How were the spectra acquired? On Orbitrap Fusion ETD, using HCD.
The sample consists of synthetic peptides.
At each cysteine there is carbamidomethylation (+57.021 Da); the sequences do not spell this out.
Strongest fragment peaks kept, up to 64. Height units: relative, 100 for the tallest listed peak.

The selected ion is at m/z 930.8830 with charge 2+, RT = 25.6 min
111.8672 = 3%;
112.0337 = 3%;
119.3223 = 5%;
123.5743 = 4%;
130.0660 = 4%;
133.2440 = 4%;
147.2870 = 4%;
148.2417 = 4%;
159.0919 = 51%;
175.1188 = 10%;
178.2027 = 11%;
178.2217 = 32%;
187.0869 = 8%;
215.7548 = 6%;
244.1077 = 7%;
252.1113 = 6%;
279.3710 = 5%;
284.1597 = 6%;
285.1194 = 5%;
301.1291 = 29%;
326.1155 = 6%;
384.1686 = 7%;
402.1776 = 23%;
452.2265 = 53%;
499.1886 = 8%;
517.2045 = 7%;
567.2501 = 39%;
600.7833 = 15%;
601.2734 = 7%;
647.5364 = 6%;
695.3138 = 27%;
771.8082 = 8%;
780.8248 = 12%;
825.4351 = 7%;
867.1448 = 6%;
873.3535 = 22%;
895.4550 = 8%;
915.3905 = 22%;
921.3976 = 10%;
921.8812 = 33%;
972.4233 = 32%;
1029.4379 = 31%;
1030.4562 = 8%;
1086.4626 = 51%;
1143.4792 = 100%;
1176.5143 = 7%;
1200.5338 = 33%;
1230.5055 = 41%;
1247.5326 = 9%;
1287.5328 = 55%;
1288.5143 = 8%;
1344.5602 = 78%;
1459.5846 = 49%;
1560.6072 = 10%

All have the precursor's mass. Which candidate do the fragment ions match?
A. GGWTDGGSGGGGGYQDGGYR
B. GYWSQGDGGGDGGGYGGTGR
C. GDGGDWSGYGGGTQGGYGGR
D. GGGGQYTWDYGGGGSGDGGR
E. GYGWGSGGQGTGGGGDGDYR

The peptide is GGWTDGGSGGGGGYQDGGYR (A).

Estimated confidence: 99%
What each peak is: 175.1188 is y1, 452.2265 is y4, 567.2501 is y5, 695.3138 is y6, 915.3905 is y8, 972.4233 is y9, 1029.4379 is y10, 1086.4626 is y11, 1143.4792 is y12, 1230.5055 is y13, 1287.5328 is y14, 1344.5602 is y15, 1459.5846 is y16, 1560.6072 is y17, 780.8248 is y17++, 301.1291 is b3, 402.1776 is b4, 517.2045 is b5, 771.8082 is y17-H2O++, 384.1686 is b4-H2O, 499.1886 is b5-H2O, 921.8812 is precursor-H2O++, 244.1077 is int. GW, 159.0919 is Imm-W, 1030.4562 is y10 isotope